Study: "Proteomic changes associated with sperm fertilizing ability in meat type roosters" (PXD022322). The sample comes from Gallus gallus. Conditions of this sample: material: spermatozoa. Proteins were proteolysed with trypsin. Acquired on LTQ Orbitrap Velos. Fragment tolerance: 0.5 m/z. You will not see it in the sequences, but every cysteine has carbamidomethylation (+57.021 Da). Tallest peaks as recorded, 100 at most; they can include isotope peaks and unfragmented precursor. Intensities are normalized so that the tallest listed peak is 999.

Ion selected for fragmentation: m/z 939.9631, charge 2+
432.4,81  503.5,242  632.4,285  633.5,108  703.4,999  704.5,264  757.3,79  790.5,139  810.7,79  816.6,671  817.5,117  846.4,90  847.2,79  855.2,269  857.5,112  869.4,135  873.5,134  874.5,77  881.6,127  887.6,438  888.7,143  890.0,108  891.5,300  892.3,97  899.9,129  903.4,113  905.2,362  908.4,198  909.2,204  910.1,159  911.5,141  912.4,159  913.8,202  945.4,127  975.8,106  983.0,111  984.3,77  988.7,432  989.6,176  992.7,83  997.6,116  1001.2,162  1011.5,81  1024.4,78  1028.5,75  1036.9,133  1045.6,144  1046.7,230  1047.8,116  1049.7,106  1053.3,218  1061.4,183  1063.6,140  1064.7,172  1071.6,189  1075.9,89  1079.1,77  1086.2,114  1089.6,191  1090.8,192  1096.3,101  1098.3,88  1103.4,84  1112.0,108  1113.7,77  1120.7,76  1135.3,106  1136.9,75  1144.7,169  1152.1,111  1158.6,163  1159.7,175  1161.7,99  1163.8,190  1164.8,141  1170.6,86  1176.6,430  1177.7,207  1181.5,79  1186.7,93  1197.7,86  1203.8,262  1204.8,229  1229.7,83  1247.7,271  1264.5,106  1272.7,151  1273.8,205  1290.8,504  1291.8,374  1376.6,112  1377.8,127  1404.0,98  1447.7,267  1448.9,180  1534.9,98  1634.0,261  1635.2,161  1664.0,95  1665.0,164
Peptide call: SSSTRSIDTQTPSVQER [45%]
Neutral mass: 1877.912 Da
Peaks accounted for:
432.4: y3
816.6: y7
817.5: y7 isotope
887.6: y16-H2O^2+
1028.5: y9-NH3
1045.6: y9
1063.6: b10
1273.8: y11
1447.7: b14
1448.9: b14 isotope